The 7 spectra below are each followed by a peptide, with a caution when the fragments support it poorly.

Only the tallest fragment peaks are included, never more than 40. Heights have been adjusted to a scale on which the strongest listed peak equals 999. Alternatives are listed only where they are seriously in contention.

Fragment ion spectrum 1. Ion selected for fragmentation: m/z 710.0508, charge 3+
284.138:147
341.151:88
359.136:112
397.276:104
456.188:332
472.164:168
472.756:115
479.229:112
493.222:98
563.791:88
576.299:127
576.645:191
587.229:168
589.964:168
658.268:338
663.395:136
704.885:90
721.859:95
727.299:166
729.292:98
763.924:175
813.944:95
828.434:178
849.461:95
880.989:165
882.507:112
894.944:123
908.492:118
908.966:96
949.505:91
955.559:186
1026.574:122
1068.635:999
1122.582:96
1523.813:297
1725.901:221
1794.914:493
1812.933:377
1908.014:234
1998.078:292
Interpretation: IGLIHGHQVIPWGDMASLAL
Certainty: 55%
Fragment assignments: b10 at 1068.635 | b17-H2O at 1794.914 | b17 at 1812.933 | internal PWGDMA at 658.268 | internal PWGD at 456.188 | b14 at 1523.813 | b18-H2O at 1908.014 | b16 at 1725.901 | b9 at 955.559 | internal PWGDM at 587.229 | internal WGD at 359.136 | b4 at 397.276 | b13²⁺ at 704.885

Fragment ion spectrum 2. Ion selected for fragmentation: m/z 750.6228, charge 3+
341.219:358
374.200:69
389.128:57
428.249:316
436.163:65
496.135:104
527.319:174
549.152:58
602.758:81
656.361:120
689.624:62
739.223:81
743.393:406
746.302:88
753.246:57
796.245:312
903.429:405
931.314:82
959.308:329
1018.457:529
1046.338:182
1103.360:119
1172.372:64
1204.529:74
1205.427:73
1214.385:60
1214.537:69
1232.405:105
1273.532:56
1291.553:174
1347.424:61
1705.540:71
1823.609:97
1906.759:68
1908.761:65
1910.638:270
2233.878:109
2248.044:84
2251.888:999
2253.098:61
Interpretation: C[Cysteinyl]IC[Carbamidomethyl]NEGYSGEDC[Carbamidomethyl]SEVSPPK
Certainty: 85%
Fragment assignments: y9 at 1018.457 | y7 at 743.393 | y8 at 903.429 | y3 at 341.219 | b7 at 959.308 | y4 at 428.249 | b6 at 796.245 | b8 at 1046.338 | y12 at 1291.553 | y5 at 527.319 | y6 at 656.361 | b9 at 1103.360 | b10 at 1232.405 | b3 at 496.135 | a7 at 931.314 | b5 at 739.223 | y11²⁺ at 602.758 | y11 at 1204.529 | b14-H2O at 1705.540 | b11 at 1347.424 | b10-H2O at 1214.385 | internal SGED at 389.128 | y12-H2O at 1273.532

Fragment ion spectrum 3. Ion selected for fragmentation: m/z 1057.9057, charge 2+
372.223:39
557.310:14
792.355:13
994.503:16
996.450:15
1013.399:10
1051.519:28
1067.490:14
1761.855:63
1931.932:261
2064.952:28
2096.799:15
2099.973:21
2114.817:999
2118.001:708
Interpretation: SLGEC[Carbamidomethyl]C[Carbamidomethyl]DVEDSTTC[Carbamidomethyl]FNAK + a sodium ion in place of a proton (+21.982 Da) (site open)
Certainty: 30%
Fragment assignments: prec at 2114.817

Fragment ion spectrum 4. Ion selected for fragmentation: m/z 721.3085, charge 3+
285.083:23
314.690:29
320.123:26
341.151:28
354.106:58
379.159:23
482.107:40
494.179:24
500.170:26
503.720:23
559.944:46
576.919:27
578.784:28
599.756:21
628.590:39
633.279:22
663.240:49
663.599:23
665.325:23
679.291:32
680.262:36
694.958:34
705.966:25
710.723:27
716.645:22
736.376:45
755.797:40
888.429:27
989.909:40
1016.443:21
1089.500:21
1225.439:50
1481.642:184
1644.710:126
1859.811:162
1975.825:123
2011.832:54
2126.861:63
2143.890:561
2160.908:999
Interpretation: WDSQYPHEHDMTPENFK picked at isotope +1
Certainty: 60%
Fragment assignments: prec at 2160.908 | y12 at 1481.642 | y15 at 1859.811 | y13 at 1644.710 | b5-NH3 at 663.240 | b12-NH3²⁺ at 755.797 | b5 at 680.262 | b4-NH3 at 500.170

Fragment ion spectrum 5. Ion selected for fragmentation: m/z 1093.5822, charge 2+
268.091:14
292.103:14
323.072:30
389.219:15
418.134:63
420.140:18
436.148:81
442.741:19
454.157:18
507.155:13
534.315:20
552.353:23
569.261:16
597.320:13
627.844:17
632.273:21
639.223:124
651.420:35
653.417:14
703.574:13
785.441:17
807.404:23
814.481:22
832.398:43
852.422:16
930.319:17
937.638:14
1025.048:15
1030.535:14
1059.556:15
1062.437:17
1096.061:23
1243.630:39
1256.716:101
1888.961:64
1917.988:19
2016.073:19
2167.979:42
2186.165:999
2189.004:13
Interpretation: GLKPGVVYEGQLISIQQYGH
Certainty: 80%
Fragment assignments: prec at 2186.165 | y7 at 832.398 | y11 at 1243.630 | b7 at 651.420 | b6 at 552.353 | b8 at 814.481 | y5 at 632.273 | y18 at 2016.073

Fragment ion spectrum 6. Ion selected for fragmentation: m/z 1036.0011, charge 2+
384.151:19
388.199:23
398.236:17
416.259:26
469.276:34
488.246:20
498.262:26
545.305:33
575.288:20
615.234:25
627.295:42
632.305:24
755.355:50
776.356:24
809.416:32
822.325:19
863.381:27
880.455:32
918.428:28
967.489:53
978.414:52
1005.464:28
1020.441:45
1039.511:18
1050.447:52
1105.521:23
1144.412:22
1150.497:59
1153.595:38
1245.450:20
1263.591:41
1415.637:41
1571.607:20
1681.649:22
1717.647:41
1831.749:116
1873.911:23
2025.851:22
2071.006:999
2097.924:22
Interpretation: PTGEIEQYSVSATYELQR
Certainty: 99%
Fragment assignments: prec at 2071.006 | y8 at 967.489 | b7 at 755.355 | b6 at 627.295 | y10 at 1153.595 | y4 at 545.305 | y6 at 809.416 | y7 at 880.455 | b8 at 918.428 | b9 at 1005.464 | b5 at 498.262 | y3 at 416.259

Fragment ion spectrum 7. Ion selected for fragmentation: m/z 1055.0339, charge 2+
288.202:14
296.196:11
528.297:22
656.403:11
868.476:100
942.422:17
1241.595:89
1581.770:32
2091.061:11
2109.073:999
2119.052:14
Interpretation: LTVVDKPDPPAGTPC[Carbamidomethyl]ASDIR
Certainty: 60%
Fragment assignments: prec at 2109.073 | b8 at 868.476 | y12 at 1241.595 | y15 at 1581.770 | b5 at 528.297 | y2 at 288.202 | b3-H2O at 296.196 | b6 at 656.403

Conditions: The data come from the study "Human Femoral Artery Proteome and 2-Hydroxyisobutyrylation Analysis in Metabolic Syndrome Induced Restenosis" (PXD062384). Sample source (organism): Homo sapiens. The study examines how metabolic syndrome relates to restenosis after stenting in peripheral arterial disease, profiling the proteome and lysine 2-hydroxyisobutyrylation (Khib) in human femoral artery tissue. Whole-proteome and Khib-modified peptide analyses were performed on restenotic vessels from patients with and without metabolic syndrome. Digestion enzyme: trypsin. Spectra from timsTOF Pro. Charge deconvolution was applied to those fragments whose charge was readable.